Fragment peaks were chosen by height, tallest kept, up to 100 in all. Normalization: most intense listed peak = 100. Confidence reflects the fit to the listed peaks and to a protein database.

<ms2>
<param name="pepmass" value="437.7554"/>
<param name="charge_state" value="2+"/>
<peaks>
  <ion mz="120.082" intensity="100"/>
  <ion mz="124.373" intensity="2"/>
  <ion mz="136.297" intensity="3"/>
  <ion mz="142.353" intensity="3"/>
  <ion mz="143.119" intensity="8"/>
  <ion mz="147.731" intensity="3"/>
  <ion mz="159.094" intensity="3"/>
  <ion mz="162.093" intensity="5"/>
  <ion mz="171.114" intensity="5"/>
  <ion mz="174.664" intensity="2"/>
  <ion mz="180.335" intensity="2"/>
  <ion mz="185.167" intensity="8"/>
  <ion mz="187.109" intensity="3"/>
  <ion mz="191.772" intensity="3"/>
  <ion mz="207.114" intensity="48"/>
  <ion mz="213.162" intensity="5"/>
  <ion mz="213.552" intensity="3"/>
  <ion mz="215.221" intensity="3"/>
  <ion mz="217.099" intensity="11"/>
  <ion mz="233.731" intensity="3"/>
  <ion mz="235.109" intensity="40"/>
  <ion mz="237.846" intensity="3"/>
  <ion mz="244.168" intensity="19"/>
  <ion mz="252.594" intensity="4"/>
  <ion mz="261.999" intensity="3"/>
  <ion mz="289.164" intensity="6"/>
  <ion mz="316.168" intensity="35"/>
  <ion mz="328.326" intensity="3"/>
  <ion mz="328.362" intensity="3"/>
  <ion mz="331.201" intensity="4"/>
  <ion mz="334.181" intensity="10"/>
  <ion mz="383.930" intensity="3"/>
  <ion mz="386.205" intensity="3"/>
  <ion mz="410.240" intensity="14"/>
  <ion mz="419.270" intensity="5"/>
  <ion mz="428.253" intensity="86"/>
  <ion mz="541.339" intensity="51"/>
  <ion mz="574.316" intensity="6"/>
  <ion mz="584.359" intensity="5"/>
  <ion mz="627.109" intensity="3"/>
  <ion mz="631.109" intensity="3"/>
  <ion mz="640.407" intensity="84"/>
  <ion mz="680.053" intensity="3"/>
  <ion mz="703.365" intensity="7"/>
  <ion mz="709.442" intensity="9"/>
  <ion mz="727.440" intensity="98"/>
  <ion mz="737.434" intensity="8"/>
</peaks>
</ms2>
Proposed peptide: FSVIPSPK
Confidence: 99%
Modified residues: none | Elemental formula: C42H67N9O11 | Backbone bonds with an ion: 6 of 7 | From protein: Tubulin beta chain (Btub, D9YM19) | Specificity: one end was not made by the enzyme
Annotation: immonium F = 120.082, int(VI-28) = 185.167, int(SV) = 187.109, a2 = 207.114, int(VI) = 213.162, b2-18 = 217.099, b2 = 235.109, y2 = 244.168, b3-18 = 316.168, y3 = 331.201, b3 = 334.181, y4-18 = 410.240, y4 = 428.253, y5 = 541.339, y6 = 640.407, y7 = 727.440

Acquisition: Sample from Diplonema papillatum. Conditions of this sample: strain: ATCC 50162; material: cells; medium: ocean salt medium with 1% horse serum and 0.04% yeast extract; time: late exponential phase. Enzyme: trypsin. Recorded on LTQ Orbitrap Elite. Multiply charged fragments may be listed at their singly charged m/z, since the data were charge-deconvoluted.